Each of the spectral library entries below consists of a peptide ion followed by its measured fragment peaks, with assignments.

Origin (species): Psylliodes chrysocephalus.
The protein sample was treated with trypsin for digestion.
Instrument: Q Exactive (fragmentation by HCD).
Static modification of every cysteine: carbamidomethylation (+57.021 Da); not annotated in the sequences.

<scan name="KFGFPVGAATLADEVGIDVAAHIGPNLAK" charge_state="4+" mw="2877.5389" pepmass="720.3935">
<productMz>213.160 215.139 243.135 245.077 299.139 316.115 458.273 480.261 559.285 599.352 672.370 688.390 712.445 737.924 764.386 799.384 799.902 800.393 802.450 802.949 804.444 849.501 856.453 859.958 875.479 885.446 890.959 891.440 895.478 912.464 916.954 920.537 958.515 973.472 976.526 991.568 998.581 1090.636 1156.605 1205.666</productMz>
<relInt>0.324 0.285 0.200 0.274 0.266 0.193 0.195 0.436 0.294 0.495 0.260 1.000 0.224 0.502 0.359 0.284 0.512 0.311 0.199 0.214 0.290 0.283 0.735 0.509 0.343 0.257 0.406 0.220 0.645 0.216 0.206 0.292 0.475 0.214 0.460 0.333 0.200 0.201 0.193 0.345</relInt>
<assignment>"" "int. TL" "" "int. DE" "" "int. ADE" "" "b4" "" "y6" "" "y14(2+)" "y7" "y15(2+)" "" "" "" "" "y16(2+)" "y16(2+) M+1" "b8" "y8" "" "y17(2+)" "b9" "" "" "" "y18(2+)" "" "" "y9" "b10-H2O" "" "b10" "y10" "" "y11" "" "y12"</assignment>
</scan>
Match confidence: 0.99